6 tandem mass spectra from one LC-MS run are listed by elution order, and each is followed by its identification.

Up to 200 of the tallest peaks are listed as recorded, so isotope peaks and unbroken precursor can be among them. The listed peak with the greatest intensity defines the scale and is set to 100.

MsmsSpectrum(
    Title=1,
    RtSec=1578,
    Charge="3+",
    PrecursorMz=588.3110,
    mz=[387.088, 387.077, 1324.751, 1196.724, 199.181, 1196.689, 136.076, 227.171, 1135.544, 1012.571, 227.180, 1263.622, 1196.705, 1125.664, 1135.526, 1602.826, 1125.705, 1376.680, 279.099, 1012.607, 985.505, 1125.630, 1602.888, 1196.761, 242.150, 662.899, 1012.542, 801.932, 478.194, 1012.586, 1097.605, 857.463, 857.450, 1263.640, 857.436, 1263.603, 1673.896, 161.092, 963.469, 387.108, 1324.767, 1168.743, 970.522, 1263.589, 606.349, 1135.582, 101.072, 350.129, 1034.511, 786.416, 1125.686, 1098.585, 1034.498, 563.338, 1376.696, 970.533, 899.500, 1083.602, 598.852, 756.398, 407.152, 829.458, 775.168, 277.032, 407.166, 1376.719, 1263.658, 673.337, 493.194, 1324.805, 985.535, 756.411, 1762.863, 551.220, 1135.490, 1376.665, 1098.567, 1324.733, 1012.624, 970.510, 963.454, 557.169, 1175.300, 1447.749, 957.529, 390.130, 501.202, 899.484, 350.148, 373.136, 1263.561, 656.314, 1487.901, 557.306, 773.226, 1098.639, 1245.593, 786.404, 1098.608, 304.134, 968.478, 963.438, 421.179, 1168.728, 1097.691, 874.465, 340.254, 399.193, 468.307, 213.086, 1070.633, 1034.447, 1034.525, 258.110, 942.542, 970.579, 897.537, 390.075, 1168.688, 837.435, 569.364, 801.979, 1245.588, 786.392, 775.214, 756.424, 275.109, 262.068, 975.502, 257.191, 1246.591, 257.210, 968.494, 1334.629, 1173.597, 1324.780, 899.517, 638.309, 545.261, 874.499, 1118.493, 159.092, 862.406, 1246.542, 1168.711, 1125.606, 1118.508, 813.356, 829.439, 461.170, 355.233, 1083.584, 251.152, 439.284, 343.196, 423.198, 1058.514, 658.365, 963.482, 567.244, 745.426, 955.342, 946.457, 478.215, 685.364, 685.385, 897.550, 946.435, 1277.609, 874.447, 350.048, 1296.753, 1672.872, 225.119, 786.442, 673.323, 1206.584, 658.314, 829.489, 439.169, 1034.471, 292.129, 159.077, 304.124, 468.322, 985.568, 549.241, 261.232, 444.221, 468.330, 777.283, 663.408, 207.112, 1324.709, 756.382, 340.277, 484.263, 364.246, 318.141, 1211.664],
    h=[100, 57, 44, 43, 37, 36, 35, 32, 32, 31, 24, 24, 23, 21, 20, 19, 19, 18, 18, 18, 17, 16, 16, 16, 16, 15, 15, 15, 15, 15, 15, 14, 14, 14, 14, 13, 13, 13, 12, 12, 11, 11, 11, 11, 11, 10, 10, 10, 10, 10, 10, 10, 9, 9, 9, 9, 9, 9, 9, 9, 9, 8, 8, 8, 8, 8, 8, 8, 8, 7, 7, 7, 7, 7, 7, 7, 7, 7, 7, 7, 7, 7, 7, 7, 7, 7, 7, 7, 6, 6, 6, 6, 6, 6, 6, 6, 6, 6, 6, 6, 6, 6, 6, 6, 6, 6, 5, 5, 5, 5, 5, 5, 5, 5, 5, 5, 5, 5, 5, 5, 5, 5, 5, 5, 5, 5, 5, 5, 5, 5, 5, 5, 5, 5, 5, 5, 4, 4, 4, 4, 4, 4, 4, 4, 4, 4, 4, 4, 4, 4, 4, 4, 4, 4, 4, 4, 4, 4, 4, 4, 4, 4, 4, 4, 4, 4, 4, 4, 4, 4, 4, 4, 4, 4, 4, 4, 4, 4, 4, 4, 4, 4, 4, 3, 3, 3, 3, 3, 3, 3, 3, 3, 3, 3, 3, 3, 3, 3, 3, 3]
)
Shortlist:
  LLIQTATRDLAQYDAA (0.90)
Mods: none; Theoretical neutral mass: 1761.9261 Da; Measured neutral mass: 1761.911 Da
Assignments: 101.072 = immonium Q; 136.076 = immonium Y; 161.092 = y2+; 199.181 = a2+; 227.171 = b2+; 258.110 = y3-H2O+; 340.254 = b3+; 343.196 = int. IQT; 355.233 = int. LIQ; 407.152 = int. QYD; 421.179 = y4-H2O+; 444.221 = int. ATRD; 468.322 = b4+; 478.194 = int. AQYD; 549.241 = y5-H2O+; 563.338 = b10++; 567.244 = y5+; 569.364 = b5+; 598.852 = b11++; 662.899 = b12++; 663.408 = b12++ iso1; 801.932 = b14++; 837.435 = b15++; 897.550 = b8+; 1012.586 = b9+; 1125.664 = b10+; 1168.711 = a11+; 1196.705 = b11+; 1277.609 = y12-H2O+; 1296.753 = a12+; 1324.751 = b12+; 1602.826 = b14+; 1673.896 = b15+

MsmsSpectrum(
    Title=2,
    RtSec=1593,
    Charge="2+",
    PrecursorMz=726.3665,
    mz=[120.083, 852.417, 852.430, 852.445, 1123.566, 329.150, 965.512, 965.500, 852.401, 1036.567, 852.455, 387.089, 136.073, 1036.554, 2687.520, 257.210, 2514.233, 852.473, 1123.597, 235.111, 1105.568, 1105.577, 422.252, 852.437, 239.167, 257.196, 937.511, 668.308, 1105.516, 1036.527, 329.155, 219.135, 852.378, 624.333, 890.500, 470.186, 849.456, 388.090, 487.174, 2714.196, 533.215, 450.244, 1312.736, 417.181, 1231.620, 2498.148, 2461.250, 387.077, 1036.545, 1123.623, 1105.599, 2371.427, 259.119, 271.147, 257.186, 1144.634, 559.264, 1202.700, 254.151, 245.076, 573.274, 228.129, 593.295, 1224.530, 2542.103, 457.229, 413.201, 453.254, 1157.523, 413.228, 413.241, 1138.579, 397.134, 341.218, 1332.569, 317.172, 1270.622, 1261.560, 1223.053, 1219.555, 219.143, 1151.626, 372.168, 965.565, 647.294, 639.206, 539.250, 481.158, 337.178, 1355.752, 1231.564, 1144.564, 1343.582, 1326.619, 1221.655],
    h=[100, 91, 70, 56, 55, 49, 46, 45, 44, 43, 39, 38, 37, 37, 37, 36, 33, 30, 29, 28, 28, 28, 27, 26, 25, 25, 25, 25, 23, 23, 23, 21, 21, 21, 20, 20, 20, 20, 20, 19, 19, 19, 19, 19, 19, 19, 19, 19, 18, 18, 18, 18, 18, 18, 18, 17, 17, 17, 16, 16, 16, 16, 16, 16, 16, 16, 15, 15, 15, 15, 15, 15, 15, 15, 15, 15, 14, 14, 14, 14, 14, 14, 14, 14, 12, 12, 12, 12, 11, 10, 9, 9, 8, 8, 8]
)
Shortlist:
  LAGAHSSLDIASFY (0.99)
Mods: none; Theoretical neutral mass: 1450.7092 Da; Measured neutral mass: 1450.718 Da
Assignments: 120.083 = immonium F; 136.073 = immonium Y; 329.150 = y2+; 413.241 = int. LDIA; 422.252 = a5+; 450.244 = b5+; 852.417 = b9+; 937.511 = a10+; 965.500 = b10+; 1036.545 = b11+; 1105.568 = b12-H2O+; 1123.566 = b12+; 1270.622 = b13+

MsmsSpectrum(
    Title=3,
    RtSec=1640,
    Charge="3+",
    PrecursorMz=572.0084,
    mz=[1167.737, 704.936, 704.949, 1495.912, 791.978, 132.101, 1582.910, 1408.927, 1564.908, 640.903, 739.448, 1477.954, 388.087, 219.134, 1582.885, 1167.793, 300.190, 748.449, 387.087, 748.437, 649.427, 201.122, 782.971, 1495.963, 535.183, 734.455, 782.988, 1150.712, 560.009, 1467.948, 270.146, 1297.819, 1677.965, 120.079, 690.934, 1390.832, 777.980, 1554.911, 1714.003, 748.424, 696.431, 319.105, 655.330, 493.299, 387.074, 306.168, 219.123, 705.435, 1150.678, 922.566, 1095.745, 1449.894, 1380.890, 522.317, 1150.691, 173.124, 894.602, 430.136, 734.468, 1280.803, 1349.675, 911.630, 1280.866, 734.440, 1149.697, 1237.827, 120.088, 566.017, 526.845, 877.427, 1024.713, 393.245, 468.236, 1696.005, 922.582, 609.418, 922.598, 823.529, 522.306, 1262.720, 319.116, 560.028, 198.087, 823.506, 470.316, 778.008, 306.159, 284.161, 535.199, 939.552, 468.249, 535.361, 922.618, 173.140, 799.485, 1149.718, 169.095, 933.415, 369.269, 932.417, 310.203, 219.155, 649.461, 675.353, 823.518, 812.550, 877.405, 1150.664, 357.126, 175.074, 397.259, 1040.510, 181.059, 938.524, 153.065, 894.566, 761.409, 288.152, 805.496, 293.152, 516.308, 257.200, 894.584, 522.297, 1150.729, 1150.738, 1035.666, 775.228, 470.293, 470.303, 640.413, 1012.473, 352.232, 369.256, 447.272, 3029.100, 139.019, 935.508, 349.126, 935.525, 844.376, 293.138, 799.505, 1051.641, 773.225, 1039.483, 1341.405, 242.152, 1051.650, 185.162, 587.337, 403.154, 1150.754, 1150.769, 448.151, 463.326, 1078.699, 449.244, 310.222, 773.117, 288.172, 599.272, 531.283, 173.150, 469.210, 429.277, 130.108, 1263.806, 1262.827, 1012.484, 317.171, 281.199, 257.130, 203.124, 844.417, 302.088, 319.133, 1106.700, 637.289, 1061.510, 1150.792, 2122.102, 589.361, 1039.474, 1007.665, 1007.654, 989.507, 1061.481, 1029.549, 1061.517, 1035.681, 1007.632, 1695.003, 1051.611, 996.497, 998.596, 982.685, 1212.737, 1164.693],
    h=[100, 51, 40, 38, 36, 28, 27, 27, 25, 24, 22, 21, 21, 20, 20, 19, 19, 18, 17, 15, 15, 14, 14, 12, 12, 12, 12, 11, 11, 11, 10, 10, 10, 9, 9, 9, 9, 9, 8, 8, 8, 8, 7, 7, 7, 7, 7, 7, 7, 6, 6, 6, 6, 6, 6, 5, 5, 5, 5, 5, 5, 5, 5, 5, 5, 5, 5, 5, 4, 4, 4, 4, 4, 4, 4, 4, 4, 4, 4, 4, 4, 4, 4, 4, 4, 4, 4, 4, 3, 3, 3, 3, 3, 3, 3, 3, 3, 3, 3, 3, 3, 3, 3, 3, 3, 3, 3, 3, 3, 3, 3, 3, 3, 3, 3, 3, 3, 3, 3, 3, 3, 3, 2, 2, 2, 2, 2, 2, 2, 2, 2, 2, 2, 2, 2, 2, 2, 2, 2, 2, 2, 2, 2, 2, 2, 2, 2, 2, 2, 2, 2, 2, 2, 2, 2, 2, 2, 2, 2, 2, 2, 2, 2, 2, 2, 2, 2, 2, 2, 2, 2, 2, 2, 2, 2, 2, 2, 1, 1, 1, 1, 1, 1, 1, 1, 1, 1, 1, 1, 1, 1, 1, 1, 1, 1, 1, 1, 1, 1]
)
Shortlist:
  VLRLTRTVLDLQSSL (0.99)
Mods: none; Theoretical neutral mass: 1713.0149 Da; Measured neutral mass: 1713.003 Da
Assignments: 132.101 = y1+; 175.074 = int. SS; 185.162 = a2+; 201.122 = y2-H2O+; 219.134 = y2+; 242.152 = int. LQ; 288.152 = y3-H2O+; 306.168 = y3+; 352.232 = b3-NH3+; 369.269 = b3+; 470.303 = int. RTVL; 470.316 = b8++; 526.845 = b9++; 566.017 = precursor-H2O+++; 640.903 = b11++; 696.431 = b12-NH3++; 704.936 = b12++; 705.435 = b12++ iso1; 739.448 = b13-H2O++; 748.449 = b13++; 782.971 = b14-H2O++; 791.978 = b14++; 799.485 = y14-NH3++; 823.506 = b7-NH3+; 922.582 = b8-NH3+; 1035.666 = b9-NH3+; 1149.718 = b10-H2O+; 1150.691 = b10-NH3+; 1167.737 = b10+; 1262.827 = b11-H2O+; 1263.806 = b11-NH3+; 1280.803 = b11+; 1390.832 = b12-H2O+; 1495.912 = b13+; 1564.908 = b14-H2O+; 1582.910 = b14+; 1714.003 = precursor+

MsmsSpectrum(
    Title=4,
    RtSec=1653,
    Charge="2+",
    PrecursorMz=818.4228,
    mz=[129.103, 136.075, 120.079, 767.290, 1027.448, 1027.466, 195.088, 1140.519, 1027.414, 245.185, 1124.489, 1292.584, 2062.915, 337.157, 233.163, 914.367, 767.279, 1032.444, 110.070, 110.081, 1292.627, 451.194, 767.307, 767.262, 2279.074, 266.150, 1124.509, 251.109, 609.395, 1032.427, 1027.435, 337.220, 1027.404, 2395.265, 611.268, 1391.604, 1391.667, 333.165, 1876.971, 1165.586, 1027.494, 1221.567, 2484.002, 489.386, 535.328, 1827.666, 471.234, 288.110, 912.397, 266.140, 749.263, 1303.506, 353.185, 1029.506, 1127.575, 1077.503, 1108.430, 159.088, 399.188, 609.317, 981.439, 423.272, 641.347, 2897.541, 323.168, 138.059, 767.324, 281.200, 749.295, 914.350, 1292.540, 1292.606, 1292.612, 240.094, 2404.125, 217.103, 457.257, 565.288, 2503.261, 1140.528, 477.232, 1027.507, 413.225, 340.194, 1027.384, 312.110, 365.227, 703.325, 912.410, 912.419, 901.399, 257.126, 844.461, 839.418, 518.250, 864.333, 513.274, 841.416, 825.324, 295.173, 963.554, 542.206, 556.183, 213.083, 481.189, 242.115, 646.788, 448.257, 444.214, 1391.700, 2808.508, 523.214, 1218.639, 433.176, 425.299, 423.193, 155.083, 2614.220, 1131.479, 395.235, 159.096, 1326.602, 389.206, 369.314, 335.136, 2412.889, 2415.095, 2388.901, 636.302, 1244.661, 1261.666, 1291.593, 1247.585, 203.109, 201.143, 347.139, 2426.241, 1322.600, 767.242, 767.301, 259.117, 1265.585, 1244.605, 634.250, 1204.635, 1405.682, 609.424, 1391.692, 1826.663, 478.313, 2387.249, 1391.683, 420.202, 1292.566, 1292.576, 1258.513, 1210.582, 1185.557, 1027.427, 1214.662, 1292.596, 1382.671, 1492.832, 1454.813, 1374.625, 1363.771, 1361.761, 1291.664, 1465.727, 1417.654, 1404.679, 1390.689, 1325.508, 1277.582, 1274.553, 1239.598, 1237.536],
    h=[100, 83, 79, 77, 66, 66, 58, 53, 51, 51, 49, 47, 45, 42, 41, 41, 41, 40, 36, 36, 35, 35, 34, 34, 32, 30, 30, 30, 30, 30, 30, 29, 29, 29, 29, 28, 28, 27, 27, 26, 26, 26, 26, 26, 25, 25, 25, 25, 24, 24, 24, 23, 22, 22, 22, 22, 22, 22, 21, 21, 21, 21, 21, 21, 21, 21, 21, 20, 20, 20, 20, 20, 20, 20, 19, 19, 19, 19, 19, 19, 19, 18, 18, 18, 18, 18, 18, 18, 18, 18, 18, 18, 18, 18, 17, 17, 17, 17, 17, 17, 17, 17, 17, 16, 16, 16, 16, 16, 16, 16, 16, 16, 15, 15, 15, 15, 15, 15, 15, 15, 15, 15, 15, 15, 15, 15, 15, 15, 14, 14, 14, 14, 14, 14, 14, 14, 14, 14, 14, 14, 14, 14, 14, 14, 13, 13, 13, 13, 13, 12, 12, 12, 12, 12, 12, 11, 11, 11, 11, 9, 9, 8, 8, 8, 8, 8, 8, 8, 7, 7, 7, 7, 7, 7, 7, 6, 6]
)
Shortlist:
  IFPNHACEDPPAVLL (0.99)
Mods: none; Theoretical neutral mass: 1634.8127 Da; Measured neutral mass: 1634.831 Da
Assignments: 110.070 = immonium H; 120.079 = immonium F; 233.163 = a2+; 245.185 = y2+; 340.194 = b3-H2O+; 609.317 = b5+; 609.395 = y6+; 611.268 = b11++; 646.788 = b12++; 912.397 = b8+; 1027.435 = b9+; 1027.507 = y10+; 1124.489 = b10+; 1221.567 = b11+; 1274.553 = b12-H2O+; 1292.584 = b12+; 1374.625 = b13-NH3+; 1391.667 = b13+

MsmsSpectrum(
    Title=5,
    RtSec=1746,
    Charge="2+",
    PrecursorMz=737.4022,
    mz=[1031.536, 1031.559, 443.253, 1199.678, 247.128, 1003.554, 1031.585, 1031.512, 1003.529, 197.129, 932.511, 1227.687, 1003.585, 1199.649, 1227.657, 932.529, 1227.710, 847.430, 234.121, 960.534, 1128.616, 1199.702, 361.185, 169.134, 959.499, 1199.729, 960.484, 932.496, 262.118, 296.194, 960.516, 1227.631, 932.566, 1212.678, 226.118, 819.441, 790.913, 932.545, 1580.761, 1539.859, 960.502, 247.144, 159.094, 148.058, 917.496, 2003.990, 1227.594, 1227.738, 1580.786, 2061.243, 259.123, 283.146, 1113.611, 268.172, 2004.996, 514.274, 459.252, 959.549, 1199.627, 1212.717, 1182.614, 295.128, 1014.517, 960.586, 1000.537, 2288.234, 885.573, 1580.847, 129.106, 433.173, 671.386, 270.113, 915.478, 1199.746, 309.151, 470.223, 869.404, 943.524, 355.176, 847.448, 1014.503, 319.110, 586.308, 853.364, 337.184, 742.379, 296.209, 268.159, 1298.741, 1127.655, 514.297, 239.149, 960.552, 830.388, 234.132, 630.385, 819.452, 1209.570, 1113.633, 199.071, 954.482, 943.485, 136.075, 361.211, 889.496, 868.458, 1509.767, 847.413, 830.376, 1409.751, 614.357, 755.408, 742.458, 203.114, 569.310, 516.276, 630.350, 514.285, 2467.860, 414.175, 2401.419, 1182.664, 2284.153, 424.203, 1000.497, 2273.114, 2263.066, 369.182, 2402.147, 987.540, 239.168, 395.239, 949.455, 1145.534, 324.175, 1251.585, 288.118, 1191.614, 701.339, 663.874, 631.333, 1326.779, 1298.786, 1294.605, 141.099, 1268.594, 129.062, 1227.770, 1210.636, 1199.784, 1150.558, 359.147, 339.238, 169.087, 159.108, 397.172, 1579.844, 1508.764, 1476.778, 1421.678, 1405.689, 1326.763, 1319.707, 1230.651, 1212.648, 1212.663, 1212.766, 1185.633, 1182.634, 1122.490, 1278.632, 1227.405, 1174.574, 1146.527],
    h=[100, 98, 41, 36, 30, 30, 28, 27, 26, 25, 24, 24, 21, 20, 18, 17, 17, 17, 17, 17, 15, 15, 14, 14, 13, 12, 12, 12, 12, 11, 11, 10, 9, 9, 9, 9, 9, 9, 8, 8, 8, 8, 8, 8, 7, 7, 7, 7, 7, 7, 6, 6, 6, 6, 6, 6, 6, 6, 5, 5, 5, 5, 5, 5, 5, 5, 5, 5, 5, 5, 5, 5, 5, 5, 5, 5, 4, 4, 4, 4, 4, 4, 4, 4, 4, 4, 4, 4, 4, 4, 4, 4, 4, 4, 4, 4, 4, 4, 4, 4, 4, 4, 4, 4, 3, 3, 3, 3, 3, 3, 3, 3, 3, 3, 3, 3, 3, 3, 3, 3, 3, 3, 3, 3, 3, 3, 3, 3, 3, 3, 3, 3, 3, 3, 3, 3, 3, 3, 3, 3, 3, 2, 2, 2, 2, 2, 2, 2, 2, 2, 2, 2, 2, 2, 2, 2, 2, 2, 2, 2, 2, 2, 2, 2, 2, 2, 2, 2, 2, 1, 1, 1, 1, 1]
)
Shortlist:
  NFVIRCNLAPVVE (0.99)
Mods: none; Theoretical neutral mass: 1472.7810 Da; Measured neutral mass: 1472.790 Da
Assignments: 148.058 = y1+; 234.121 = a2+; 247.128 = y2+; 262.118 = b2+; 296.194 = int. PVV; 361.185 = b3+; 424.203 = b7++; 443.253 = y4+; 514.297 = y5+; 516.276 = b9++; 614.357 = b11++; 630.385 = b5+; 663.874 = b12++; 671.386 = y12-H2O++; 819.441 = a7+; 830.388 = b7-NH3+; 847.430 = b7+; 932.511 = a8+; 943.485 = b8-NH3+; 960.516 = b8+; 1000.537 = y9+; 1003.554 = a9+; 1014.517 = b9-NH3+; 1031.536 = b9+; 1113.611 = y10+; 1128.616 = b10+; 1199.678 = a11+; 1210.636 = b11-NH3+; 1212.678 = y11+; 1227.657 = b11+; 1298.741 = a12+; 1326.763 = b12+

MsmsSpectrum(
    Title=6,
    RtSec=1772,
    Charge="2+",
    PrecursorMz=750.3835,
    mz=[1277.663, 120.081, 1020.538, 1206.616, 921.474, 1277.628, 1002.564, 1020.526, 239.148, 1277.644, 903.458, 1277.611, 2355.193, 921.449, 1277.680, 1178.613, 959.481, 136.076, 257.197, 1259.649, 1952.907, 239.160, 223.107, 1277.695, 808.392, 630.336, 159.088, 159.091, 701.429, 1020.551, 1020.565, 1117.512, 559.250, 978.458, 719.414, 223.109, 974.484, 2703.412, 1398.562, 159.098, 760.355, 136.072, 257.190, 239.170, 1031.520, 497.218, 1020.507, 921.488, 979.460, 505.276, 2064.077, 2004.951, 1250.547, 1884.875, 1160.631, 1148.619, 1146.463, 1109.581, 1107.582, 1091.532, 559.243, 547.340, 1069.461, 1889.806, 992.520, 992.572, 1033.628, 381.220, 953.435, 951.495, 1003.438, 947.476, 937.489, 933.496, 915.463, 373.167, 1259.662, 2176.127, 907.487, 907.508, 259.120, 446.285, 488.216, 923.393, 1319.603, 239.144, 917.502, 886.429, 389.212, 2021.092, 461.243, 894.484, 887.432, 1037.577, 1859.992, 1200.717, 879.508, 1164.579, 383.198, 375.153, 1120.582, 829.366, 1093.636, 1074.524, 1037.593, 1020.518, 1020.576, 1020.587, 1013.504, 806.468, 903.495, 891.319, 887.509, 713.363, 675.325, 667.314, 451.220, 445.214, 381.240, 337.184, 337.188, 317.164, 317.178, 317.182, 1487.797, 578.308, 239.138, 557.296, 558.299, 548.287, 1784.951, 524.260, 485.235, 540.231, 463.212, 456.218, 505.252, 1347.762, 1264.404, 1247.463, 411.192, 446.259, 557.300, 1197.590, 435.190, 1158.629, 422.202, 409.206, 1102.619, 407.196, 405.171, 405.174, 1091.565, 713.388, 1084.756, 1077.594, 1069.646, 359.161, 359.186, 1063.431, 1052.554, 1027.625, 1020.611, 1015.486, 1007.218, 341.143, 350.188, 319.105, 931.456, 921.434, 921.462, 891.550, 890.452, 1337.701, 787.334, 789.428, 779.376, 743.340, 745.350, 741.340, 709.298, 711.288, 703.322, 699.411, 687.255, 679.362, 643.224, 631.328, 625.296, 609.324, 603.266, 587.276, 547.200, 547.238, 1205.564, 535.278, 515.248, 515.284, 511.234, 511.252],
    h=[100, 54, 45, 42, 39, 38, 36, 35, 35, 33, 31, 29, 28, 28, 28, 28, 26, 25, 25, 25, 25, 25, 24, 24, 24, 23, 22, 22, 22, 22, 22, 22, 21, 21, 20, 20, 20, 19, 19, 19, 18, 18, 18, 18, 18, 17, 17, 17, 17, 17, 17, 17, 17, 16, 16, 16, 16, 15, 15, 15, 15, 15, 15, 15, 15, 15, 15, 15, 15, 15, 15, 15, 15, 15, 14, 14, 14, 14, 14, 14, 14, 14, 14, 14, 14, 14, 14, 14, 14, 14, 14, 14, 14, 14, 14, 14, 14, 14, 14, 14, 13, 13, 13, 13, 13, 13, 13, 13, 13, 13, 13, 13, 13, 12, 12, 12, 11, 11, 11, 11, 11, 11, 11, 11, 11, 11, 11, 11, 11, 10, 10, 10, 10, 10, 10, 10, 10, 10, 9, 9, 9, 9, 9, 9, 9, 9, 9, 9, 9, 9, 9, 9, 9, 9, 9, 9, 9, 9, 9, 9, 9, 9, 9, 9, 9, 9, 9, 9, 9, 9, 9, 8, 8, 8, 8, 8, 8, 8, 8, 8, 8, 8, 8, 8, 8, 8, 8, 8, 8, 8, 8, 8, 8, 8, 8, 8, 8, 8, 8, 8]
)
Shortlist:
  LGKFTTASDVWAFG (0.99)
Mods: none; Theoretical neutral mass: 1498.7456 Da; Measured neutral mass: 1498.752 Da
Assignments: 120.081 = immonium F; 159.091 = immonium W; 223.107 = y2+; 373.167 = int. ASDV; 375.153 = int. TASD; 446.285 = b4+; 461.243 = b9++; 488.216 = int. SDVW; 547.340 = b5+; 630.336 = b12-H2O++; 631.328 = b6-NH3+; 701.429 = b7-H2O+; 719.414 = b7+; 789.428 = b8-NH3+; 806.468 = b8+; 903.458 = b9-H2O+; 921.474 = b9+; 953.435 = y9+; 1002.564 = b10-H2O+; 1020.538 = b10+; 1178.613 = a11+; 1206.616 = b11+; 1259.649 = b12-H2O+; 1277.644 = b12+

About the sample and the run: The biological material was derived from Homo sapiens. Protease: none. Spectra were acquired on TripleTOF 5600.